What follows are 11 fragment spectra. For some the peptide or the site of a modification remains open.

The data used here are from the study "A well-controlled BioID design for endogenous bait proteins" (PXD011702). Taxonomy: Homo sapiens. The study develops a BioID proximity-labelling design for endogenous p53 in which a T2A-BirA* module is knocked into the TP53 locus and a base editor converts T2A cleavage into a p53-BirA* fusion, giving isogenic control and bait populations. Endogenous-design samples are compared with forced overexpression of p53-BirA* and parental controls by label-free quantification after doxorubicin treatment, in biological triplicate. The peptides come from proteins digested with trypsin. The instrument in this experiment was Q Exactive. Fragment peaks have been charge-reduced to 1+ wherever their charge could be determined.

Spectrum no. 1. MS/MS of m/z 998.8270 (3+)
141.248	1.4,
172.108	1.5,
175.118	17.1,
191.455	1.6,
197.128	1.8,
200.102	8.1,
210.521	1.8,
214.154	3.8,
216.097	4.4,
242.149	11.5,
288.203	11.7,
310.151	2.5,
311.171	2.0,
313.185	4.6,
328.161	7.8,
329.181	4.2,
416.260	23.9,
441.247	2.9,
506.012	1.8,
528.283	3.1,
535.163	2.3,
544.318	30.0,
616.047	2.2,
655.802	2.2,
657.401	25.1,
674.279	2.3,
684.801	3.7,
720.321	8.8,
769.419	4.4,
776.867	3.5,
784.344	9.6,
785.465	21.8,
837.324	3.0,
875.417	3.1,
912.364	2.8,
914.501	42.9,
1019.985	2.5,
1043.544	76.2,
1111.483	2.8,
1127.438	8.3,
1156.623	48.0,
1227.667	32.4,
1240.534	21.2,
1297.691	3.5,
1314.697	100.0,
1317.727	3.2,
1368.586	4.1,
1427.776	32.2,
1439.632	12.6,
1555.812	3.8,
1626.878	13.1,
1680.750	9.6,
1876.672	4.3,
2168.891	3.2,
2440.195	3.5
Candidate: YC[+305.0682]VQLSQIQAQISALEEQLQQIR [fairly high, 85%]
Calculated monoisotopic mass: 2993.4587 Da; Protein match: Keratin, type I cytoskeletal 10 (KRT10, P13645); Position in protein: 400-422
Matched peaks:
internal QA-CO 172.108
y1 175.118
internal QA 200.102
internal QL-CO 214.154
internal SQ 216.097
internal QL 242.149
y2 288.203
internal QLS-H2O 311.171
internal IQA 313.185
internal QAQ 328.161
internal QLS 329.181
y3 416.260
internal QIQA 441.247
y4 544.318
y5 657.401
y13-H2O++ 769.419
y6 785.465
b5 912.364
y7 914.501
y8 1043.544
b7 1127.438
y9 1156.623
y10 1227.667
b8 1240.534
y11 1314.697
b9 1368.586
y12 1427.776
b10 1439.632
y14 1626.878
b12 1680.750

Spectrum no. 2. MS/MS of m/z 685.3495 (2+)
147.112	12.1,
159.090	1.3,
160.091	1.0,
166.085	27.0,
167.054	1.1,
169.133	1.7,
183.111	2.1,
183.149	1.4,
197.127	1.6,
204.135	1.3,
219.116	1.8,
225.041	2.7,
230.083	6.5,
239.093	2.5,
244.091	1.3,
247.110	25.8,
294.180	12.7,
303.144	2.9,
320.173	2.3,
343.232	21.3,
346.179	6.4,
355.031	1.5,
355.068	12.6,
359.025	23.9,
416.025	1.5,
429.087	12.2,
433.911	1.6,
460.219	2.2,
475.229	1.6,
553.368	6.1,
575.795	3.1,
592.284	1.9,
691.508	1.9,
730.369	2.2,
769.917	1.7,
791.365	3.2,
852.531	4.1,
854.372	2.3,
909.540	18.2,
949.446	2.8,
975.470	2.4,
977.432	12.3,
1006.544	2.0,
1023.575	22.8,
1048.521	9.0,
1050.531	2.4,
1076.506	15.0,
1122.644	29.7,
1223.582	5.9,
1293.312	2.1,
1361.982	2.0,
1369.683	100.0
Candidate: YRPETGSWVFK [high, 99%]
Calculated monoisotopic mass: 1368.6826 Da; Protein match: Nuclear pore complex protein Nup98-Nup96 (NUP98, P52948); Position in protein: 866-876
Matched peaks:
y1 147.112
immonium W 159.090
y2 294.180
b2-NH3 303.144
b2 320.173
b7 791.365
a8 949.446
b8 977.432
a9 1048.521
y9 1050.531
b9 1076.506
b10 1223.582
precursor 1369.683

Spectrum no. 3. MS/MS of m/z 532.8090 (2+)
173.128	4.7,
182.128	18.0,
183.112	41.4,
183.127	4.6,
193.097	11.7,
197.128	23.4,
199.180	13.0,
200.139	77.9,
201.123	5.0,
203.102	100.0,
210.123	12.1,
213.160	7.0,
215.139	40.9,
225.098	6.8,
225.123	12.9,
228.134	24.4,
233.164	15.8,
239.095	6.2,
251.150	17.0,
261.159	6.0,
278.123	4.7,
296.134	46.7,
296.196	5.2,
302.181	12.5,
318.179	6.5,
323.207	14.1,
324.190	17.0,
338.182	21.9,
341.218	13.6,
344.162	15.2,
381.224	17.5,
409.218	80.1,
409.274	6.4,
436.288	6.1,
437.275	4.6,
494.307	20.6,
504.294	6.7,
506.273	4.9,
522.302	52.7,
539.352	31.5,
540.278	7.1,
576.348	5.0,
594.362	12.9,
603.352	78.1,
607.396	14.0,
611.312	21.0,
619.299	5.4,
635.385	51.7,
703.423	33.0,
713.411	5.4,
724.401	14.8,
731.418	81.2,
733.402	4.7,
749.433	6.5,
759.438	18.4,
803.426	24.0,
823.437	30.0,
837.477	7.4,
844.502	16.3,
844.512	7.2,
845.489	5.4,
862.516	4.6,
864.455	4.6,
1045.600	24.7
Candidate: QVLIASHLPS [high, 99%]
Calculated monoisotopic mass: 1063.6026 Da; Protein match: Acetyl-CoA carboxylase 1 (ACACA, Q13085); Position in protein: 1083-1092
Matched peaks:
a2 200.139
y2 203.102
b2-H2O 210.123
b2 228.134
internal ASH-H2O 278.123
internal ASH 296.134
b3-H2O 323.207
b3-NH3 324.190
internal SHL 338.182
b3 341.218
internal IASH 409.218
b4-H2O 436.288
b4-NH3 437.275
y5 540.278
b6-H2O 594.362
y6 611.312
y7 724.401
b7-H2O 731.418
b7 749.433
y8 837.477
b8-H2O 844.502
b8-NH3 845.489
b8 862.516

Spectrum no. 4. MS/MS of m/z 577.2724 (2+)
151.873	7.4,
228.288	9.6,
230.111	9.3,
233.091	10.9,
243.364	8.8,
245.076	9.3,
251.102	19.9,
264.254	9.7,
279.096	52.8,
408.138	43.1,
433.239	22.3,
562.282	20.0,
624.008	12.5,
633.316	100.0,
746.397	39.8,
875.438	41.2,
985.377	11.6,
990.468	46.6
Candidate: YDELAETQGK [high, 99%]
Calculated monoisotopic mass: 1152.5299 Da; Protein match: Lysine-specific histone demethylase 1A (KDM1A, O60341); Position in protein: 494-503
Matched peaks:
internal TQ 230.111
internal DE 245.076
a2 251.102
b2 279.096
b3 408.138
y4 433.239
y5 562.282
y6 633.316
y7 746.397
y8 875.438
y9 990.468

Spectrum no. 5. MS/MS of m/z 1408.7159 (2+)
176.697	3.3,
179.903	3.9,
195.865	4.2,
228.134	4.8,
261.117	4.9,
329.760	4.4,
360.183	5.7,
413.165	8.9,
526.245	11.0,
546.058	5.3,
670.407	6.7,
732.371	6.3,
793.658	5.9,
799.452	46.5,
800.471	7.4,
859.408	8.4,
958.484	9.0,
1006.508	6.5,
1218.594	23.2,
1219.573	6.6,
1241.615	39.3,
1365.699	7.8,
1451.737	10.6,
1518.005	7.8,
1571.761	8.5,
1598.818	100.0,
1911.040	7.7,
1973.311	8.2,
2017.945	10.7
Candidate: KLDVTIEPSEEPLFPADELYGIVGAN [fairly high, 90%]
Calculated monoisotopic mass: 2815.4168 Da; Protein match: Methylcrotonoyl-CoA carboxylase beta chain, mitochondrial (MCCC2, Q9HCC0); Position in protein: 299-324
Matched peaks:
internal VGA 228.134
y3 261.117
y4 360.183
internal PADE 413.165
internal PADEL 526.245
b6 670.407
b7 799.452
y12 1218.594
b11 1241.615
b13 1451.737
b14 1598.818
y19 2017.945

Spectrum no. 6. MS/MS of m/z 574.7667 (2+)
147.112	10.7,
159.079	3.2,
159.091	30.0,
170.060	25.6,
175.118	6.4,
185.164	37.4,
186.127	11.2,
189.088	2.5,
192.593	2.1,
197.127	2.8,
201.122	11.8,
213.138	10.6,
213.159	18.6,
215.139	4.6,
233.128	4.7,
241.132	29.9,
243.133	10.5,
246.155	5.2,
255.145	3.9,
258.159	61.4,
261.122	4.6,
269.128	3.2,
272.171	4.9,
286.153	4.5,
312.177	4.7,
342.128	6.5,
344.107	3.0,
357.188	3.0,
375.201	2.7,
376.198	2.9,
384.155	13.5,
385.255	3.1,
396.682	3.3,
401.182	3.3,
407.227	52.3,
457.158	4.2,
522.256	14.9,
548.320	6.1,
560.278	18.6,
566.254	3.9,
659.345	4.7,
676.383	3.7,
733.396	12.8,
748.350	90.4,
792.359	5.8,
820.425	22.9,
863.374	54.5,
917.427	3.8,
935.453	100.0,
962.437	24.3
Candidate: WVDPEDPYK [high, 99%]
Calculated monoisotopic mass: 1147.5186 Da; Protein match: Acetyl-CoA carboxylase 1 (ACACA, Q13085); Position in protein: 1738-1746
Matched peaks:
y1 147.112
immonium W 159.091
internal PY-CO 233.128
a2 258.159
internal PY 261.122
b2 286.153
internal DPE 342.128
b3 401.182
y3 407.227
internal DPED 457.158
y4 522.256
precursor-NH3++ 566.254
y6 748.350
y7 863.374
y8 962.437

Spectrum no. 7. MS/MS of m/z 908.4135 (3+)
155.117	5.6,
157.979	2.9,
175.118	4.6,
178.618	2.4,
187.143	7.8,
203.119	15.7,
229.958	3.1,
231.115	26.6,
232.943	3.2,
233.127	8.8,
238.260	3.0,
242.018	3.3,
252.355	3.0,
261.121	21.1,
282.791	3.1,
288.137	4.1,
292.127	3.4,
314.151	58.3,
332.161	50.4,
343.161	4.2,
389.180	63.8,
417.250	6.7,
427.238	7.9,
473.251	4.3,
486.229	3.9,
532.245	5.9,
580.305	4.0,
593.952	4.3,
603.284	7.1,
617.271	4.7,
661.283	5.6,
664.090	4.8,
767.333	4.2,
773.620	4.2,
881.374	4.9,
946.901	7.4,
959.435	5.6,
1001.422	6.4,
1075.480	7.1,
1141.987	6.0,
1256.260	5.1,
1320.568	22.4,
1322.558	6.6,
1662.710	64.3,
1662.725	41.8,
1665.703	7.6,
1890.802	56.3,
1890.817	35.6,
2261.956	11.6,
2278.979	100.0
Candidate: VMTIPYQPMPASSPVIC[+305.0682]AGGQDR [low, 40%]
Matched peaks:
y1 175.118
a2 203.119
b2 231.115
internal PY-CO 233.127
internal PY 261.121
internal YQ 292.127
b3-H2O 314.151
b3 332.161
internal PASS 343.161
internal PYQ 389.180
b4-H2O 427.238
y5 532.245
y6 603.284
internal PYQPM 617.271
y17-NH3++ 1001.422
y10 1320.568
y14 1662.725
y16 1890.817
y19-NH3 2261.956
y19 2278.979

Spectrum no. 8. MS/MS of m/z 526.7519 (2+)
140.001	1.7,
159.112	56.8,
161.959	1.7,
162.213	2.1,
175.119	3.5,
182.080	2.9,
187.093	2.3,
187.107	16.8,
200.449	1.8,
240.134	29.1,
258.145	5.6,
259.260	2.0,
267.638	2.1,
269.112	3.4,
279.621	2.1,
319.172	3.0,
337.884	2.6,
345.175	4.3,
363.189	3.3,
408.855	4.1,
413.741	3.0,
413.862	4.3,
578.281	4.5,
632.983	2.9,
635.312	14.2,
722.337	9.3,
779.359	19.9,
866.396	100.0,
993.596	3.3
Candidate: SVSGSGSTAGSR [high, 99%]
Calculated monoisotopic mass: 1051.4894 Da; Protein match: Plectin (PLEC, Q15149); Position in protein: 4616-4627
Matched peaks:
a2 159.112
y1 175.119
b2 187.107
y3 319.172
y6 578.281
y7 635.312
y8 722.337
y9 779.359
y10 866.396

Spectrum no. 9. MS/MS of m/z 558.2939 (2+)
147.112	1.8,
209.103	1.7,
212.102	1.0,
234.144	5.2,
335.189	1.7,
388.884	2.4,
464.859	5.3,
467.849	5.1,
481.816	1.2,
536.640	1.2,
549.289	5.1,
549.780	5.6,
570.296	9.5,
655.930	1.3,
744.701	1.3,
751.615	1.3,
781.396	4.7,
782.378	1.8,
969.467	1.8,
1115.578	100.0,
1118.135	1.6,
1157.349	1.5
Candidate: RPTTNPNTSK [fairly high, 85%]
Calculated monoisotopic mass: 1114.5731 Da; Protein match: Cysteine and glycine-rich protein 2 (CSRP2, Q16527); Position in protein: 99-108
Matched peaks:
y1 147.112
y2 234.144
y3 335.189
precursor-H2O++ 549.289
precursor-NH3++ 549.780
b5 570.296
b7 781.396
b9 969.467
precursor 1115.578

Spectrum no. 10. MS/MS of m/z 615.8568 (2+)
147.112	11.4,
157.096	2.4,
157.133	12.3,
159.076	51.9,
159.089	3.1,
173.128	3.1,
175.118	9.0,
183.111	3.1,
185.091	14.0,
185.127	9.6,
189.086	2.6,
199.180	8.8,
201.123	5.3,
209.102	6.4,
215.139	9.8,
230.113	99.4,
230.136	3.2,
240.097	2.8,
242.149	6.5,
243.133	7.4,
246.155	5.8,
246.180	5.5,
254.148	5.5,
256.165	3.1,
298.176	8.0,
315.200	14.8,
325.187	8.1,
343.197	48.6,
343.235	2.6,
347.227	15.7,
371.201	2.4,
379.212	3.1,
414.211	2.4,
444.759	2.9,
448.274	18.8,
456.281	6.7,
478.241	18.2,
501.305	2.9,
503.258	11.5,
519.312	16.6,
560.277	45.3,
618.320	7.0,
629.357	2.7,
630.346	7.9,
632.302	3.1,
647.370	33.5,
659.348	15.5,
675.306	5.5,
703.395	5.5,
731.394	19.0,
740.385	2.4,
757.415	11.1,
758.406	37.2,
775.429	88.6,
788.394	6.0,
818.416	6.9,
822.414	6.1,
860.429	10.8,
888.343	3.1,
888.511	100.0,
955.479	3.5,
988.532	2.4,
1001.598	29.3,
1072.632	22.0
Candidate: SAALIQQATTVK [high, 99%]
Calculated monoisotopic mass: 1229.6980 Da; Protein match: Large ribosomal subunit protein uL6 (RPL9, P32969); Position in protein: 157-168
Matched peaks:
y1 147.112
internal AL-CO 157.133
b2 159.076
internal TV-CO 173.128
internal TV-H2O 183.111
internal AL 185.127
internal TV 201.123
b3 230.113
internal IQ 242.149
y2 246.180
internal AAL 256.165
a4 315.200
b4-H2O 325.187
b4 343.197
y3 347.227
y7-H2O++ 379.212
y8++ 444.759
y4 448.274
b5 456.281
y9++ 501.305
y5 519.312
y6-H2O 629.357
y6-NH3 630.346
y6 647.370
y7-H2O 757.415
y7-NH3 758.406
y7 775.429
y8 888.511
y9 1001.598
y10 1072.632

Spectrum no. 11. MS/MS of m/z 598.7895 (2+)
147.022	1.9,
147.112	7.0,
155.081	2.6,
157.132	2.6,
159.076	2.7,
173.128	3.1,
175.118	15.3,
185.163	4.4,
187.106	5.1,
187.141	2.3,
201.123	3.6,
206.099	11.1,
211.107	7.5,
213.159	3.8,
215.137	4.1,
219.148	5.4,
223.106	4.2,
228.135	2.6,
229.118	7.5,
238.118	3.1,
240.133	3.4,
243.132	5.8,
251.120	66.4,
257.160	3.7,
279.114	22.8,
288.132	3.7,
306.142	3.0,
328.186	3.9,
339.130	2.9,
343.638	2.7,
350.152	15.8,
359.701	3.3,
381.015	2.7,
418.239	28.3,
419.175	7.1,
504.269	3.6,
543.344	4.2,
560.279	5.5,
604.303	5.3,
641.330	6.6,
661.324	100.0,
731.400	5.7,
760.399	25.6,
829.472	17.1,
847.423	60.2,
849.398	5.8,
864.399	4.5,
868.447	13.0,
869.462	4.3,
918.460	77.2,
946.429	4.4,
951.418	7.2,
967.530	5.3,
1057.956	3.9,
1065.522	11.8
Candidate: MFASVGADGSVR [high, 99%]
Calculated monoisotopic mass: 1195.5656 Da; Protein match: DDB1- and CUL4-associated factor 7 (DCAF7, P61962); Position in protein: 191-202
Matched peaks:
internal AS 159.076
y1 175.118
internal SV 187.106
internal VGA 228.135
a2 251.120
y2-NH3 257.160
b2 279.114
internal FAS-H2O 288.132
internal FAS 306.142
b3 350.152
y4 418.239
b4-H2O 419.175
y6 604.303
y7 661.324
y8 760.399
y9 847.423
y10 918.460
y11 1065.522